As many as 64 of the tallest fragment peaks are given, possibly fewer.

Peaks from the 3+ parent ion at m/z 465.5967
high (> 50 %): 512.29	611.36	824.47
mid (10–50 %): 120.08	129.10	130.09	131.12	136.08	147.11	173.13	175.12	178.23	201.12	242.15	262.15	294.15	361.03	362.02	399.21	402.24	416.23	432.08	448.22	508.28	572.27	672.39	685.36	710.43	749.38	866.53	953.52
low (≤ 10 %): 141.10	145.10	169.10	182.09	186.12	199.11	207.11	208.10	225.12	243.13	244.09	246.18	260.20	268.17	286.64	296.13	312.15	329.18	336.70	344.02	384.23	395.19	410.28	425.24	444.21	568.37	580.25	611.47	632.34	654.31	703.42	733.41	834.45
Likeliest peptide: LQSLENVVIHSR [very strong]
Modified residues: none
Intensity explained: 38%
Bonds covered: 10 of 11
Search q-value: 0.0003
Peak labels: 175.12 = y1 | 262.15 = y2 | 399.21 = y3 | 512.29 = y4 | 611.36 = y5 | 710.43 = y6 | 824.47 = y7 | 953.52 = y8 | 242.15 = b2 | 329.18 = b3 | 632.34 = y11-H2O²⁺ | 225.12 = b2-NH3 | 312.15 = b3-NH3 | 425.24 = b4-NH3 | 444.21 = int SLEN

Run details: The study covers Spodoptera frugiperda and Trichoplusia ni. Experimental condition: strain: High Five; material: cells; extract: tryptic peptides, high pH reversed-phase prefractionated; method: MaxQuant Andromeda peak list, HCD FTMS. Proteins were digested with trypsin. Fragment m/z values are singly charged equivalents where a charge could be assigned, and as recorded otherwise.